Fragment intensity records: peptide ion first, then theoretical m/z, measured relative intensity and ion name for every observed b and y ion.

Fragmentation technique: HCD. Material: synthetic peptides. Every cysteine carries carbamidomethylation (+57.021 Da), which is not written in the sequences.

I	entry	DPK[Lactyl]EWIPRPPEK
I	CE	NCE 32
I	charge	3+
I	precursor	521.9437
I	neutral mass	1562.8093
m/z	Intensität	Zuordnung
147.113	52	y1
187.108	4	y3^2
213.087	6	b2
276.155	7	y2
313.685	5	y5^2
362.211	40	y6^2
373.208	11	y3
413.203	37	b3
418.753	21	y7^2
470.261	31	y4
542.246	15	b4
576.314	13	y9^2
596.311	8	b9^2
626.362	7	y5
644.838	4	b10^2
676.372	11	y10^2
709.359	3	b11^2
723.415	100	y6
724.898	3	y11^2
728.325	11	b5
836.499	19	y7
1022.578	5	y8

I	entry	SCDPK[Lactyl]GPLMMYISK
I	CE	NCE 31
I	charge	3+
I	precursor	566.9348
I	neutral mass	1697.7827
m/z	Intensität	Zuordnung
147.113	53	y1
234.145	57	y2
248.070	1	b2
255.650	3	y4^2
347.229	29	y3
359.147	13	b6^2
407.674	5	b7^2
443.232	9	y7^2
491.759	29	y8^2
510.292	44	y4
520.269	5	y9^2
641.333	53	y5
676.788	11	b11^2
717.287	17	b6
772.373	100	y6
776.846	2	b13^2
814.340	2	b7
885.457	42	y7
927.424	2	b8
982.510	49	y8
1039.531	15	y9

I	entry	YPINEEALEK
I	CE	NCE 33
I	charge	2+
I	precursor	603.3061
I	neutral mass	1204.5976
m/z	Intensität	Zuordnung
147.113	23	y1
261.123	26	b2
276.155	13	y2
374.207	3	b3
389.239	11	y3
460.277	14	y4
473.248	1	y8^2
488.250	2	b4
521.774	65	y9^2
589.319	11	y5
617.293	2	b5
718.362	17	y6
746.336	3	b6
817.373	7	b7
832.405	100	y7
930.457	2	b8
945.489	56	y8
1042.542	24	y9
1059.499	1	b9

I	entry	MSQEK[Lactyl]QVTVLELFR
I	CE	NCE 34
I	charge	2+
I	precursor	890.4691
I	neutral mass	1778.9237
m/z	Intensität	Zuordnung
175.119	26	y1
219.080	4	b2
322.187	15	y2
347.138	13	b3
435.271	27	y3
476.181	16	b4
564.314	22	y4
676.297	8	b5
677.398	39	y5
776.466	27	y6
804.356	3	b6
877.514	100	y7
903.424	2	b7
976.583	83	y8
1104.641	92	y9
1304.757	50	y10
1433.800	32	y11
1561.858	2	y12
1648.891	2	y13

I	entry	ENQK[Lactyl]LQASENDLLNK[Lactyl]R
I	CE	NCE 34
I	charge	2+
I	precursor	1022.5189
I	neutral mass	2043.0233
m/z	Intensität	Zuordnung
175.119	100	y1
244.093	34	b2
372.151	26	b3
489.278	29	y3
602.362	21	y4
715.446	27	y5
1160.591	61	y9
1231.628	89	y10
1359.686	77	y11
1472.770	59	y12

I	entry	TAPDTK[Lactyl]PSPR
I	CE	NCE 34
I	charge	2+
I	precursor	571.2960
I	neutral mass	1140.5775
m/z	Intensität	Zuordnung
173.092	6	b2
175.119	100	y1
270.145	23	b3
272.172	14	y2
359.204	14	y3
656.373	36	y5
757.420	13	y6
872.447	18	y7

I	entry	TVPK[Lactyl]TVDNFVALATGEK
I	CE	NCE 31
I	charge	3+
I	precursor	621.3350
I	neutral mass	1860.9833
m/z	Intensität	Zuordnung
201.123	51	b2
276.155	4	y2
298.176	37	b3
394.729	6	y8^2
434.225	27	y4
498.292	17	b4
505.262	33	y5
537.777	6	b9^2
618.346	18	y6
689.383	100	y7
698.408	1	b6
788.451	25	y8
813.435	3	b7
831.441	17	y15^2
858.446	4	b16^2
927.478	6	b8
935.520	5	y9
1049.563	4	y10
1364.706	4	y13

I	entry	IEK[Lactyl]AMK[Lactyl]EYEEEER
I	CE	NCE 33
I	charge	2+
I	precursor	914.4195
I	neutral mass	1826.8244
m/z	Intensität	Zuordnung
175.119	24	y1
243.134	15	b2
304.162	20	y2
433.204	16	y3
443.250	62	b3
514.287	17	b4
562.247	24	y4
592.259	2	y8^2
645.328	4	b5
691.289	20	y5
793.356	5	y11^2
845.444	3	b6
854.353	56	y6
983.395	73	y7
1183.511	80	y8
1314.552	96	y9
1385.589	100	y10
1585.705	20	y11

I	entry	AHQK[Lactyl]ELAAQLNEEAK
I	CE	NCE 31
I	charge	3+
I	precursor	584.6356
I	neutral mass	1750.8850
m/z	Intensität	Zuordnung
147.113	18	y1
209.103	16	b2
218.150	28	y2
269.143	8	b4^2
295.643	1	y5^2
333.664	27	b5^2
337.162	18	b3
347.193	12	y3
352.185	3	y6^2
390.206	28	b6^2
416.214	3	y7^2
425.725	34	b7^2
451.733	3	y8^2
461.243	12	b8^2
476.235	17	y4
487.251	3	y9^2
525.272	3	b9^2
537.278	28	b4
543.793	1	y10^2
581.814	1	b10^2
590.278	61	y5
608.314	3	y11^2
666.321	100	b5
703.357	94	b12^2
703.362	94	y6
708.372	2	y12^2
779.405	68	b6
803.397	1	b14^2
831.421	37	y7
850.442	52	b7
902.458	47	y8
921.479	17	b8
973.495	22	y9
1049.537	10	b9
1086.579	2	y10
1162.621	1	b10
1215.622	1	y11
1405.707	1	b12